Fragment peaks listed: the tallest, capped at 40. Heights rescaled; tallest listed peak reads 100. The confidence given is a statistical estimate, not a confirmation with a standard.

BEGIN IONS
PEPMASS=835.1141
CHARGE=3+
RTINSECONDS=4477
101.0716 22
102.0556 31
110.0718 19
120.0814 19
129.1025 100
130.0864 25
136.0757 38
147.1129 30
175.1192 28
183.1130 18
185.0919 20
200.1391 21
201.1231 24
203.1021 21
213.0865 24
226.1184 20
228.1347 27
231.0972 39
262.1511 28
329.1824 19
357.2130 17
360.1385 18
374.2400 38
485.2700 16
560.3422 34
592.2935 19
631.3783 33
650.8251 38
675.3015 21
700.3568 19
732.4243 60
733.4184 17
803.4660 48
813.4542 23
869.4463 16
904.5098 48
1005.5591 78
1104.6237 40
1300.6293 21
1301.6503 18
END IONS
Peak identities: 147.1129 -> y1, 374.2400 -> y3, 560.3422 -> y5, 631.3783 -> y6, 732.4243 -> y7, 803.4660 -> y8, 904.5098 -> y9, 1005.5591 -> y10, 1104.6237 -> y11, 200.1391 -> b2, 329.1824 -> b3, 813.4542 -> b7, 1300.6293 -> b12, 650.8251 -> b12²⁺, 700.3568 -> b13²⁺, 129.1025 -> y1-H2O, 130.0864 -> y1-NH3, 357.2130 -> y3-NH3, 183.1130 -> b2-NH3, 185.0919 -> internal TT-H2O, 201.1231 -> internal VT, 203.1021 -> internal TT, 213.0865 -> internal ET-H2O, 228.1347 -> internal QV, 231.0972 -> internal ET, 360.1385 -> internal ETE, 485.2700 -> internal EKQV, 101.0716 -> immonium Q, 102.0556 -> immonium E
Potential peptides:
  KAEKQVETEEAGVVTTATASVNLK | 0.99
Elemental formula: C106H183N29O40; Cleavages seen: 13 of 23; Taxon: Homo sapiens; Observed mass: 2502.320 Da

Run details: The sample is from Homo sapiens. Recorded for this sample: material: peripheral blood mononuclear cells; treatment: untreated control; extract: nuclear proteins; method: Q Exactive LC-MS/MS. Digest: trypsin. Ions fragmented via HCD.